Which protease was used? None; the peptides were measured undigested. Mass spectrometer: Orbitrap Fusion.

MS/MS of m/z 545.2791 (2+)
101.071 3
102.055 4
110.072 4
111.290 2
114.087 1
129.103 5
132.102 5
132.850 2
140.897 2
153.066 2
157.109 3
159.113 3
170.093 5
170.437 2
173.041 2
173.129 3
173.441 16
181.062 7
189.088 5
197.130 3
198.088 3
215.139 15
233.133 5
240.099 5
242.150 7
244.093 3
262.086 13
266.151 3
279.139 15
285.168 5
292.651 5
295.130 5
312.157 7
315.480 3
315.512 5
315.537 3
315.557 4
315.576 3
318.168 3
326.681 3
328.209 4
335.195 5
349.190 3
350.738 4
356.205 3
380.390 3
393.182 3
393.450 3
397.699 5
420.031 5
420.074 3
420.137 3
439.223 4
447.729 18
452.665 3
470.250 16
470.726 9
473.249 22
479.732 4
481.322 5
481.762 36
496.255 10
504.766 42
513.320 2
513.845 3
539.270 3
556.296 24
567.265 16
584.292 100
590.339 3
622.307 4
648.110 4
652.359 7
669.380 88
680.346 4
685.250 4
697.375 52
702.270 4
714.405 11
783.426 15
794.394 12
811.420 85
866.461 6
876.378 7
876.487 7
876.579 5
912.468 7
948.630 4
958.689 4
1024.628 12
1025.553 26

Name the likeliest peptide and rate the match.
RQANNINM[Oxidation]L
Match probability: 99%

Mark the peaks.
m/z 132.10: y1
m/z 279.14: y2
m/z 393.18: y3
m/z 285.17: b2
m/z 356.21: b3
m/z 470.25: b4
m/z 584.29: b5
m/z 292.65: b5²⁺
m/z 697.38: b6
m/z 349.19: b6²⁺
m/z 811.42: b7
m/z 479.73: b8²⁺
m/z 215.14: y2-CH4SO
m/z 567.27: b5-NH3
m/z 680.35: b6-NH3
m/z 794.39: b7-NH3
m/z 397.70: b7-NH3²⁺
m/z 470.73: b8-H2O²⁺
m/z 328.21: a3
m/z 556.30: a5
m/z 669.38: a6
m/z 783.43: a7
m/z 101.07: Q immonium

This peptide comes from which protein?
Poly(A) polymerase gamma (PAPOLG, Q9BWT3), residues 468 to 476.

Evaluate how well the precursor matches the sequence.
With a calculated m/z of 545.2771, the error comes to +3.6 ppm.